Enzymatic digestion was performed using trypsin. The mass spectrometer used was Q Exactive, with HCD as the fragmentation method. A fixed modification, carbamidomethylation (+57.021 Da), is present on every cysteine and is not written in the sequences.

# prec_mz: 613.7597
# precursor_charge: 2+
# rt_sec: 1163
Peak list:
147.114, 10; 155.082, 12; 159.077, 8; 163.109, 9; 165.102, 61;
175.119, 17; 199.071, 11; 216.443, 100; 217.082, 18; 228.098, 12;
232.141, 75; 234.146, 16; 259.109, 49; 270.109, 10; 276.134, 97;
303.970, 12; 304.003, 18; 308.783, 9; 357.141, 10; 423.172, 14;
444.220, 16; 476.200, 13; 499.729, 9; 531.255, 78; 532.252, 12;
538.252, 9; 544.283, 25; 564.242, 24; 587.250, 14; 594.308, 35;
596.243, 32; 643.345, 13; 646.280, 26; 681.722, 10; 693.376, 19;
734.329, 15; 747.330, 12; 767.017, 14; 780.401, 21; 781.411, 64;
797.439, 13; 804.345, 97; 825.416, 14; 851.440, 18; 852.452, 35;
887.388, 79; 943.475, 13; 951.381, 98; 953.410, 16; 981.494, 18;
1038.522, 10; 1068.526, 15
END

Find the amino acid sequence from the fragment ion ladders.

The precursor, m/z 613.7597 with charge state 2+, has neutral mass 1225.505 Da.

y ladder (C-terminus first), start = water + proton (19.018):
y1 175.119: +156.101 = R
y2 232.141: +57.022 = G
y4 444.220: +212.079 = a gap that may be D + P (this step gives no order)
y5 531.255: +87.035 = S
y6 646.280: +115.025 = D
y7 747.330: +101.050 = T
y8 804.345: +57.015 = G
y9 951.381: +147.036 = M(+15.99)
Spacing between the final y ion and MH+: 275.13 = a gap that may be F + Q, or K + M(+15.99) (this step gives no order)

The b series goes from the N-terminus, and its starting value is a proton (1.007):
b2 276.134: +275.127 = a gap that may be F + Q, or K + M(+15.99) (this step gives no order)
b3 423.172: +147.038 = M(+15.99)

Reading, N- to C-terminus: [275.127]M(+15.99)GTDS[212.079]GR (unresolved stretches are given as masses).

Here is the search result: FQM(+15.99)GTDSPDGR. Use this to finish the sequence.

275.127 Da is FQ, whose residues add up to 275.127.
212.079 Da is PD, whose residues add up to 212.080.
The peptide's calculated mass is 1225.503 Da.

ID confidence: 0.99
Peak assignments:
  159.077 int(GT)
  175.119 y_1
  199.071 int(TD-H2O)
  217.082 int(TD)
  232.141 y_2
  259.109 b_2-NH3
  270.109 int(PDG)
  276.134 b_2
  357.141 int(SPDG)
  423.172 b_3
  444.220 y_4
  476.200 y_9(2+)
  531.255 y_5
  646.280 y_6
  747.330 y_7
  804.345 y_8
  887.388 y_9-CH4SO
  951.381 y_9